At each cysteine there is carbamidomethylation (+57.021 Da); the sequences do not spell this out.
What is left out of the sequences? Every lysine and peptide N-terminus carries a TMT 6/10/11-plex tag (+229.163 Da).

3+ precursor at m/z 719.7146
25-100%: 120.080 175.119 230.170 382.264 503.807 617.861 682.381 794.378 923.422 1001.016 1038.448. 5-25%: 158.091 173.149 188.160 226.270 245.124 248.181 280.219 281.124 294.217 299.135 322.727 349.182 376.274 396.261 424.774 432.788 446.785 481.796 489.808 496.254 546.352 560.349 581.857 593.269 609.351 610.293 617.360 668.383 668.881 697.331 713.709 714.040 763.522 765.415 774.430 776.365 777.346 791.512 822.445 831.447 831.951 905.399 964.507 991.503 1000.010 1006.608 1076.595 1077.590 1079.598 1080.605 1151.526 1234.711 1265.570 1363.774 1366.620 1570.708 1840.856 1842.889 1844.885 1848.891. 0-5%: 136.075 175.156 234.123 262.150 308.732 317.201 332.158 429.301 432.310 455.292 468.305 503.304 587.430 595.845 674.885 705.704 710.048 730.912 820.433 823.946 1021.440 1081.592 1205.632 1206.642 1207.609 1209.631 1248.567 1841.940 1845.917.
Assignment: KGFTNLDEPSNFSSR, confident, 99%
Modified residues: only the fixed ones
Molecular formula: C89[13C]8H151N23[15N]2O30
Mass error: -2.2 ppm
Cleavages seen: 14 of 14
Protein's organism: Homo sapiens
Neutral mass: 2156.122 Da
Order not fixed by the main ion series: none
Fragment ions: {"175.119": "y1", "262.150": "y2", "349.182": "y3", "496.254": "y4", "610.293": "y5", "697.331": "y6", "794.378": "y7", "923.422": "y8", "1038.448": "y9", "1151.526": "y10", "1265.570": "y11", "1366.620": "y12", "1570.708": "y14", "587.430": "b1", "294.217": "b1^2", "322.727": "b2^2", "791.512": "b3", "396.261": "b3^2", "446.785": "b4^2", "1006.608": "b5", "503.807": "b5^2", "560.349": "b6^2", "1234.711": "b7", "617.861": "b7^2", "682.381": "b8^2", "730.912": "b9^2", "774.430": "b10^2", "831.447": "b11^2", "158.091": "y1-NH3", "245.124": "y2-NH3", "332.158": "y3-NH3", "593.269": "y5-NH3", "776.365": "y7-H2O", "777.346": "y7-NH3", "609.351": "b7-NH3^2", "765.415": "b10-H2O^2", "822.445": "b11-H2O^2", "763.522": "a3", "713.709": "prec-H2O^3", "714.040": "prec-NH3^3", "281.124": "int. PSN-H2O", "299.135": "int. PSN", "120.080": "immonium F", "230.170": "whole tag", "831.951": "b11^2 M+1"}

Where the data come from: Organism of origin: Homo sapiens. Experimental condition: strain: SaOS-2; material: osteosarcoma cells; tmt mix: MST4 overexpression and empty vector control, three replicates each. Peptides were produced with trypsin as the protease. Instrument used: Orbitrap Fusion. Fragmentation used: HCD.